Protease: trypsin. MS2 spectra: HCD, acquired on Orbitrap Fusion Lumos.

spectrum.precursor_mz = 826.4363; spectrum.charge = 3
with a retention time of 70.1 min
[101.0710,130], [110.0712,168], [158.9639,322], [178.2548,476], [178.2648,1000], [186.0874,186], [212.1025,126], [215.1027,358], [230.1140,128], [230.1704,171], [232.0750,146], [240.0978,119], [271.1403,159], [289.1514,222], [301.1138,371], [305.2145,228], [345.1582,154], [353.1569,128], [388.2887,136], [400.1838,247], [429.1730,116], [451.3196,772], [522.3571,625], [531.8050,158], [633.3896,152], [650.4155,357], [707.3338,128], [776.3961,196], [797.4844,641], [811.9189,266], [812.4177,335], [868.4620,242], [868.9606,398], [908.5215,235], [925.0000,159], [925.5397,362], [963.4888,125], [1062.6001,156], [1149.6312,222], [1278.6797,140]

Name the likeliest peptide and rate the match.
VDGQQTIIAC[+57.0215]IESHQFQAK[+304.2071]
Estimated probability: 0.99
Other contenders: nothing close

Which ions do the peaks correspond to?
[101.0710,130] [Q immonium], [110.0712,168] [H immonium], [158.9639,322] [?], [178.2548,476] [?], [178.2648,1000] [?], [186.0874,186] [int. GQ], [212.1025,126] [int. QT-H2O], [215.1027,358] [b(2)], [230.1140,128] [int. QT], [230.1704,171] [?], [232.0750,146] [int. AC[+57.0215]], [240.0978,119] [?], [271.1403,159] [?], [289.1514,222] [?], [301.1138,371] [int. DGQ], [305.2145,228] [cleaved tag], [345.1582,154] [int. IAC[+57.0215]], [353.1569,128] [int. SHQ], [388.2887,136] [?], [400.1838,247] [b(4)], [429.1730,116] [int. DGQQ], [451.3196,772] [y(1)], [522.3571,625] [y(2)], [531.8050,158] [y(6) 2+], [633.3896,152] [y(3)-NH3], [650.4155,357] [y(3)], [707.3338,128] [?], [776.3961,196] [y(10) 2+], [797.4844,641] [y(4)], [811.9189,266] [y(11) 2+], [812.4177,335] [y(11) 2+ isotope], [868.4620,242] [y(12) 2+], [868.9606,398] [y(12) 2+ isotope], [908.5215,235] [y(5)-NH3], [925.0000,159] [y(13) 2+], [925.5397,362] [y(5)], [963.4888,125] [?], [1062.6001,156] [y(6)], [1149.6312,222] [y(7)], [1278.6797,140] [y(8)]

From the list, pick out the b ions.
b2 and b4.

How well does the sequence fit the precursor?
The theoretical value, m/z 826.4308, yields a relative error of +6.7 ppm.

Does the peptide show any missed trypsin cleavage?
It has none.